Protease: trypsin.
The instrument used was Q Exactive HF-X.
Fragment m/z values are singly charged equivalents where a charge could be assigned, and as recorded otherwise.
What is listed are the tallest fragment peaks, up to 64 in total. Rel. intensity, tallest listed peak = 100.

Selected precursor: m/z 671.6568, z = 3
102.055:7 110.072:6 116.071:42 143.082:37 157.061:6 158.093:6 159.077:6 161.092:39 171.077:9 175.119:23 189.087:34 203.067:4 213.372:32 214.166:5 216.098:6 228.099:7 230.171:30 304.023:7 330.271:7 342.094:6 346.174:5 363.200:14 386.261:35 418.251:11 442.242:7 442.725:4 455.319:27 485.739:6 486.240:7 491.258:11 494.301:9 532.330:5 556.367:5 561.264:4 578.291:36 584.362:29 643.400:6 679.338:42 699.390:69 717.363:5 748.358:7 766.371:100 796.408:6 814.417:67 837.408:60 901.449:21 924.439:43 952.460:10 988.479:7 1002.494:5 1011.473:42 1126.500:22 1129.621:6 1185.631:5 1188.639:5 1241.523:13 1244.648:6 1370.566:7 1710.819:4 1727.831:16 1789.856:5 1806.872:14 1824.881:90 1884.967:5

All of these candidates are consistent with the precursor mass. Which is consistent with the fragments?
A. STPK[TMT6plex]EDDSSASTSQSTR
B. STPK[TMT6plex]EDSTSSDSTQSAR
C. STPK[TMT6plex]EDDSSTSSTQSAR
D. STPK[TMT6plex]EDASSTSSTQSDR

Chosen: A (STPK[TMT6plex]EDDSSASTSQSTR).

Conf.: confident, 99%
Peak annotations: {"y7": 766.371, "y15": 1824.881, "int. PK[TMT6plex]ED": 699.390, "int. PK[TMT6plex]EDD": 814.417, "y8": 837.408, "y9": 924.439, "y6": 679.338, "y10": 1011.473, "a2": 161.092, "y5": 578.291, "b2": 189.087, "cleaved tag": 230.171, "int. PK[TMT6plex]E": 584.362, "int. PK[TMT6plex]": 455.319, "y1": 175.119, "y11": 1126.500, "int. PK[TMT6plex]EDDS": 901.449, "y14": 1727.831, "y15-H2O": 1806.872, "y3": 363.200, "y12": 1241.523, "y4": 491.258, "b2-H2O": 171.077, "y13": 1370.566, "y7-H2O": 748.358, "imm E": 102.055, "int. SQ": 216.098, "int. SA": 159.077, "y1-NH3": 158.093, "b4": 643.400, "int. TPK[TMT6plex]": 556.367, "b7": 1002.494, "int. K[TMT6plex]EDD": 717.363, "y3-NH3": 346.174, "y5-NH3": 561.264, "int. DS": 203.067}